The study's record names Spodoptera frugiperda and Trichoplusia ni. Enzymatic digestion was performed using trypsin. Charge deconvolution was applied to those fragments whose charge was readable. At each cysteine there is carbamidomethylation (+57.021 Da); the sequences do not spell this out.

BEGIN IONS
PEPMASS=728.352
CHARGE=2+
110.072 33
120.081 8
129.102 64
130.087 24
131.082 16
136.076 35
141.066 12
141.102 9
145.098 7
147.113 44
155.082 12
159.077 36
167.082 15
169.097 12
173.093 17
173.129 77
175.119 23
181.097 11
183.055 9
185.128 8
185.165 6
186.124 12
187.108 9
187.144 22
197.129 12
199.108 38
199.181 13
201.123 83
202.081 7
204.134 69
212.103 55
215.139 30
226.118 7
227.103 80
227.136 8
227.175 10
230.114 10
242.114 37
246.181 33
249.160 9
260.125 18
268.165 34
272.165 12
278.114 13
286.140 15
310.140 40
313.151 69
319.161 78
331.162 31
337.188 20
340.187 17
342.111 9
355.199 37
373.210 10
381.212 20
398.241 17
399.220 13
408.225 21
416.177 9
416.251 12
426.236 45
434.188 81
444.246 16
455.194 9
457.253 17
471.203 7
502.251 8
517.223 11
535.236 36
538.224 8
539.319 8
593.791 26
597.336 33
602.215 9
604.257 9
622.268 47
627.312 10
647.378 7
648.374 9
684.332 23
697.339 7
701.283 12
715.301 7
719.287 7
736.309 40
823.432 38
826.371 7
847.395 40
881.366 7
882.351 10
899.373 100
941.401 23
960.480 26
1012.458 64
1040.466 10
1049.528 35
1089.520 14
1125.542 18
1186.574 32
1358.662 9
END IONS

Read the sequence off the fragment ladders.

With m/z 728.352 and charge 2+, the precursor has a neutral mass of 1454.689 Da.

The y series is read from the C-terminus and starts from water plus a proton (19.018):
y1 147.113: +128.095 = K
y2 204.134: +57.021 = G
y3 319.161: +115.027 = D
y4 434.188: +115.027 = perhaps D
y5 535.236: +101.048 = T
y6 622.268: +87.032 = S
y7 736.309: +114.041 = N
y8 899.373: +163.064 = Y
y9 1012.458: +113.085 = L/I
y10 1125.542: +113.084 = L/I
Interval from the last y ion to the full peptide (MH+): 330.15 = unidentified residues

From the N-terminus, the b series, with one proton (1.007) as its origin:
b2 159.077: +158.070 = tentatively A + S, or G + T, order unknown
b3 230.114: +71.037 = A
b4 331.162: +101.048 = T
b5 444.246: +113.084 = L/I

Together the steps give {158.070}ATLLYNST{115.027}DGK, with each open stretch written as its mass. Any L could be I.

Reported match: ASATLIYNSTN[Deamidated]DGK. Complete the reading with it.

158.070 = AS (calculated 158.069)
115.027 = N[Deamidated] (calculated 115.027)
Its calculated mass is 1454.689 Da, and the precursor gives 1454.689.

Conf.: almost certain, 99%
Fragment matches:
mz,ion
147.113,y1
204.134,y2
319.161,y3
434.188,y4
535.236,y5
622.268,y6
736.309,y7
899.373,y8
1012.458,y9
1125.542,y10
159.077,b2
230.114,b3
331.162,b4
444.246,b5
129.102,y1-H2O
130.087,y1-NH3
186.124,y2-H2O
187.108,y2-NH3
416.177,y4-H2O
517.223,y5-H2O
604.257,y6-H2O
719.287,y7-NH3
881.366,y8-H2O
882.351,y8-NH3
141.066,b2-H2O
212.103,b3-H2O
313.151,b4-H2O
426.236,b5-H2O
539.319,b6-H2O
131.082,a2
416.251,a5
145.098,int AT-CO
155.082,int AT-H2O
173.093,int AT
187.144,int TL-CO
197.129,int TL-H2O
199.181,int LI-CO
202.081,int NS
215.139,int TL
227.175,int LI
242.114,int SAT-H2O
260.125,int SAT
278.114,int YN
373.210,int SATL
136.076,Y immonium